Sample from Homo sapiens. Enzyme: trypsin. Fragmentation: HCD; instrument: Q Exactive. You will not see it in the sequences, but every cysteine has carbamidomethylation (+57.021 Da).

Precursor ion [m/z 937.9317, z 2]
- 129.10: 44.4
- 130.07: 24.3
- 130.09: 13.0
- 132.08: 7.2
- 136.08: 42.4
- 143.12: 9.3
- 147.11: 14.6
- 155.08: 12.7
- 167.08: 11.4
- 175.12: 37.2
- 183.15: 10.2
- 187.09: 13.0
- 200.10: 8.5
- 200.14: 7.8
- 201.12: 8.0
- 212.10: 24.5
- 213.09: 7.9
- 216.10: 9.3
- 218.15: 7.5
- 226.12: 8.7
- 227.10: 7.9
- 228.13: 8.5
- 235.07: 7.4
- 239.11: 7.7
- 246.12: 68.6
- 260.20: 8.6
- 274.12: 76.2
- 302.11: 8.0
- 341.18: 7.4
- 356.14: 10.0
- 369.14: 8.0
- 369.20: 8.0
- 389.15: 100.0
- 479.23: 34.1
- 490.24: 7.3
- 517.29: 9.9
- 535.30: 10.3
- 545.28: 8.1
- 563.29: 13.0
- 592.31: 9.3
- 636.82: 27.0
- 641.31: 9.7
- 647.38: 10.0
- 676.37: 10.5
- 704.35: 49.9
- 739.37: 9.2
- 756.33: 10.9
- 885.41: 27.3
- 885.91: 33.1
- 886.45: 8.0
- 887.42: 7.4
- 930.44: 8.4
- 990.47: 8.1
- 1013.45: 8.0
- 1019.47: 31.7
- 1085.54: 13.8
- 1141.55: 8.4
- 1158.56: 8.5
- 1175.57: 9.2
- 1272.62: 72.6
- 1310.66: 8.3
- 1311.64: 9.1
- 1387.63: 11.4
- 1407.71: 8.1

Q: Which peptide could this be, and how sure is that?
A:
- SWDVDPGVCNLDEQLK	near certain, 99%

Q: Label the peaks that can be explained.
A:
ion	m/z
y1-H2O	129.10
y1-NH3	130.09
y1	147.11
int. PG	155.08
int. NL-CO	200.14
int. DP	213.09
int. NL	228.13
a2	246.12
y2	260.20
b2	274.12
int. WD	302.11
b3	389.15
y11(2+)	636.82
int. PGVCNL	641.31
y15-H2O(2+)	885.41
y15-NH3(2+)	885.91
y8	1019.47
y10	1175.57
y11	1272.62

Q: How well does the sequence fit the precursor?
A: Using the theoretical m/z of 937.9331, one obtains an error of -1.5 ppm.

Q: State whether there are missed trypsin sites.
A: Missed sites: 0.

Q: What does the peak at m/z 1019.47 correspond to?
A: It is y8 at m/z 1019.47: the last 8 residues (CNLDEQLK), charge 1+.

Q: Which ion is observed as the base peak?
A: Peak at m/z 389.15, assigned b3: the first 3 residues (SWD), charge 1+.